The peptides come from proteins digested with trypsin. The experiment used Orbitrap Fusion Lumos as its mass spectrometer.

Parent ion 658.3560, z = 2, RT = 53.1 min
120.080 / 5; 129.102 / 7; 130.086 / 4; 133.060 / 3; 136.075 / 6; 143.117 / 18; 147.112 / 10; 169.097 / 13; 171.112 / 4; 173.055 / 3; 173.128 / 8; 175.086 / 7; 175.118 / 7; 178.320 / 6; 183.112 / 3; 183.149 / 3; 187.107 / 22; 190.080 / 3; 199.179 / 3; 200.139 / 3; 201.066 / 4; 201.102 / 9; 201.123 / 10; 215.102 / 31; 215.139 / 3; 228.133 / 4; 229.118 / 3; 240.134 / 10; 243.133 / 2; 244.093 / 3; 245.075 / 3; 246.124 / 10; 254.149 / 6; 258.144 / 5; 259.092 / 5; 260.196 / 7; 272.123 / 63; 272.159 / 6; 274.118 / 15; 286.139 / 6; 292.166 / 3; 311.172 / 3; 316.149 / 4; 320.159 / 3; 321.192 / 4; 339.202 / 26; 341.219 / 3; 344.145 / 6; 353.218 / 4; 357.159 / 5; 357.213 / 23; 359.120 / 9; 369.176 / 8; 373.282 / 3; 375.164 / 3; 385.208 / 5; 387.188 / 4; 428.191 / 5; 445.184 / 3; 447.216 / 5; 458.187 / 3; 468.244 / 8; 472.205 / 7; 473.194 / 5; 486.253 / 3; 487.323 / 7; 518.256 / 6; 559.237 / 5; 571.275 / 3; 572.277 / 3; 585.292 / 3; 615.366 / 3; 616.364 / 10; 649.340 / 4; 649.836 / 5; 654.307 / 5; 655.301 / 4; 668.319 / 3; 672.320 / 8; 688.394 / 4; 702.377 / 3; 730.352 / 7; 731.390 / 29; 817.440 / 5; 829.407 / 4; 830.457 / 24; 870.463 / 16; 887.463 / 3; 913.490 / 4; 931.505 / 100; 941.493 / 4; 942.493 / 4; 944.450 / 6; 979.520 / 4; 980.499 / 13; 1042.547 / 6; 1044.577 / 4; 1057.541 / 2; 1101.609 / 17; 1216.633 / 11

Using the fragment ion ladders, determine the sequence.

Precursor neutral mass is 1314.697 Da (m/z 658.3560, charge state 2+).

y ions: C-terminus first, starting mass water plus a proton (19.018):
y1 147.112: +128.094 = K
y2 260.196: +113.084 = L/I
y3 373.282: +113.086 = L/I
y4 487.323: +114.041 = N
y5 616.364: +129.041 = E
y6 731.390: +115.026 = D
y7 830.457: +99.067 = V
y8 931.505: +101.048 = T
y10 1101.609: +170.104 = possibly A + V, or G + L/I
y11 1216.633: +115.024 = D
MH+ minus the last y ion: 99.07 = V

b series, read from the N-terminus, starting from a proton (1.007):
b2 215.102: +214.095 = possibly D + V
b3 272.123: +57.021 = G
b4 385.208: +113.085 = L/I
b5 486.253: +101.045 = T

The spectrum is assigned to VDGITVDENLIK, calculated mass 1314.703 Da. These steps cannot tell L from I.

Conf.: confident
Peak labels:
931.505  y8
272.123  b3
215.102  b2
731.390  y6
830.457  y7
357.213  a4
187.107  a2
143.117  internal-GI-CO
1101.609  y10
1216.633  y11
147.112  y1
201.123  internal-TV
616.364  y5
359.120  internal-DEN
173.128  internal-TV-CO
468.244  b5-H2O
129.102  y1-H2O
472.205  internal-DENL
260.196  y2
487.323  y4
344.145  internal-VDE
286.139  internal-DGI
254.149  internal-GIT-H2O
272.159  internal-GIT
385.208  b4
649.836  precursor-NH3(2+)
387.188  internal-DGIT
316.149  internal-TVD
228.133  internal-NL
171.112  internal-GI
130.086  y1-NH3
913.490  y8-H2O
215.139  internal-IT
373.282  y3
244.093  internal-EN
173.055  internal-DG
486.253  b5
200.139  internal-NL-CO
183.112  internal-TV-H2O
458.187  internal-VDEN
341.219  internal-NLI
245.075  internal-DE